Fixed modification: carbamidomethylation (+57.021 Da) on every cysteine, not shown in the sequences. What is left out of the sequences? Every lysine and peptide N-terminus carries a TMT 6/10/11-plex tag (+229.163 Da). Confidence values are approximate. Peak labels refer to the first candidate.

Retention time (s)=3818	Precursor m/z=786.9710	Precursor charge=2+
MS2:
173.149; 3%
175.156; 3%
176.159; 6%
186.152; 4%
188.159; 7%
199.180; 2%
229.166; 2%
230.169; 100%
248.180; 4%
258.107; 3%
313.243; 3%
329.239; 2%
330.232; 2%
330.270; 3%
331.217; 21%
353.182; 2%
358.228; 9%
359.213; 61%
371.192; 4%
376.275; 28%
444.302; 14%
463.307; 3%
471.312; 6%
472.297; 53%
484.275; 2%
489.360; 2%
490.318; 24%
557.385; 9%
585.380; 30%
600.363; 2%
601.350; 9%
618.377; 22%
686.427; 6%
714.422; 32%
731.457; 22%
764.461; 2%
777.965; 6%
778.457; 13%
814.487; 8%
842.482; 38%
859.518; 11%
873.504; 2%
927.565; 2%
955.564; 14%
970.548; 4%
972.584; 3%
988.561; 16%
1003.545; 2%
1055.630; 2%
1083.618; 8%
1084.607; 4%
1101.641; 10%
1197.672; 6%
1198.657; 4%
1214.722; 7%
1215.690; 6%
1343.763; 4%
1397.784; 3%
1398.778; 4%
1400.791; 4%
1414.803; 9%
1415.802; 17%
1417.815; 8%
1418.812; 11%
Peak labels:
- tag ion, 230.17
- internal EQ, 258.11
- a1+, 331.22
- internal IEQ-H2O, 353.18
- b1+, 359.21
- internal IEQ, 371.19
- y1+, 376.28
- a2+, 444.30
- b2+, 472.30
- internal LIEQ, 484.28
- y2+, 490.32
- a3+, 557.39
- b3+, 585.38
- y3-H2O+, 600.36
- y3-NH3+, 601.35
- y3+, 618.38
- a4+, 686.43
- b4+, 714.42
- y4+, 731.46
- prec-H2O++, 777.97
- prec-NH3++, 778.46
- a5+, 814.49
- b5+, 842.48
- y5+, 859.52
- a6+, 927.57
- b6+, 955.56
- y6-H2O+, 970.55
- y6+, 988.56
- a7+, 1055.63
- b7+, 1083.62
- y7+, 1101.64
- b8+, 1197.67
- y8+, 1214.72
Peptide call: ELIEQLQNK
P(correct): 0.95
Other contenders: nothing close
Modifications: only the fixed ones; Calculated monoisotopic mass: 1571.9289 Da; Precursor error: -0.9 ppm; Intensity explained: 80%; Measured neutral mass: 1571.927 Da

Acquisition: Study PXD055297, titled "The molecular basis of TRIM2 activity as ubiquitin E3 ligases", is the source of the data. The study covers Homo sapiens and Mus musculus. Recorded for this sample: method: TMT isobaric labelling, high pH reversed-phase fractionation, nanoLC-MS/MS DDA; fraction: fraction 3. Proteolysis: trypsin. How were the ions fragmented? By HCD.